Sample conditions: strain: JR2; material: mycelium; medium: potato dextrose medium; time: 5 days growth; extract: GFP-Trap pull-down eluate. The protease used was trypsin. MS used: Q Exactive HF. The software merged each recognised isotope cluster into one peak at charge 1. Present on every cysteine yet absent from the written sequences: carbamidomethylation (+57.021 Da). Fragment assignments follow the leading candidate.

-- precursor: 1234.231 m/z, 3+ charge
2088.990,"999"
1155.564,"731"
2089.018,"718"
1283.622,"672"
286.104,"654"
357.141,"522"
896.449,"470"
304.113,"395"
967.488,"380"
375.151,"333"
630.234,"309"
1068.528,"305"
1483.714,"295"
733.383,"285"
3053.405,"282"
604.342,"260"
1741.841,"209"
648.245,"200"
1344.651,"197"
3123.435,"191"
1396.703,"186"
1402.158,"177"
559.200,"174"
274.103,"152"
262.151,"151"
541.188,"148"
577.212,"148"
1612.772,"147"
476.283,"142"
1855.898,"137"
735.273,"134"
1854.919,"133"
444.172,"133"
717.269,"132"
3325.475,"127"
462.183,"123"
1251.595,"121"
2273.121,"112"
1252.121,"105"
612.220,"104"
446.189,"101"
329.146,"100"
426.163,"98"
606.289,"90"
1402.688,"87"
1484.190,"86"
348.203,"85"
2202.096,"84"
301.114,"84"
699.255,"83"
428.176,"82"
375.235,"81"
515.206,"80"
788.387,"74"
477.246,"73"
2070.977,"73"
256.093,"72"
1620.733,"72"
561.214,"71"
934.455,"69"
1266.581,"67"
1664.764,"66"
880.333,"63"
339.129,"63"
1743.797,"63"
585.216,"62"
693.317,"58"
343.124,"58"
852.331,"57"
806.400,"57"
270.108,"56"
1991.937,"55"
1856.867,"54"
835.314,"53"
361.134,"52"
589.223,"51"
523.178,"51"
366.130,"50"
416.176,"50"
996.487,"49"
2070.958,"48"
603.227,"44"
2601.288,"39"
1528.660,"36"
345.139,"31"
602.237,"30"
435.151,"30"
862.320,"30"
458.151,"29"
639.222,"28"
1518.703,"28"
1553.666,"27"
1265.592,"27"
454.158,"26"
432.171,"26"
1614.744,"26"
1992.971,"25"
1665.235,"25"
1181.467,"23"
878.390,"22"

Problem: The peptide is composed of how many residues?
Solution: A total of 34 residues.

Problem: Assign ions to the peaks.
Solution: int. ASD-H2O 256.093, y2 262.151, int. ASD 274.103, b3-H2O 286.104, int. NDA 301.114, b3 304.113, int. VND 329.146, int. ASDA 345.139, int. LPH 348.203, b4-H2O 357.141, int. SDAS 361.134, int. SYD 366.130, b4 375.151, y3 375.235, int. DSVN 416.176, b5-H2O 444.172, b5 462.183, y4 476.283, int. PHLE 477.246, b6-H2O 559.200, b6 577.212, y5 604.342, int. PHLEE 606.289, b7-H2O 630.234, b7 648.245, int. PHLEES 693.317, b8-H2O 717.269, y6 733.383, b8 735.273, b9-H2O 880.333, y7 896.449, y8 967.488, y17^2 996.487, y9 1068.528, y10 1155.564, b12-H2O 1181.467, y22^2 1251.595, y11-H2O 1265.592, y11-NH3 1266.581, y11 1283.622, y24^2 1344.651, y12 1396.703, y25^2 1402.158, y13 1483.714, y27-NH3^2 1518.703, y14 1612.772, y15 1741.841, y16 1854.919, y17 1991.937, y18-H2O 2070.977, y18 2089.018, y19 2202.096, y20 2273.121, y23 2601.288, y27 3053.405

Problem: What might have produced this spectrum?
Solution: SDTASDASYDSVNDALPHLEESIQSTAYEQTLSR
ID confidence: 0.99
Other possibilities: n/a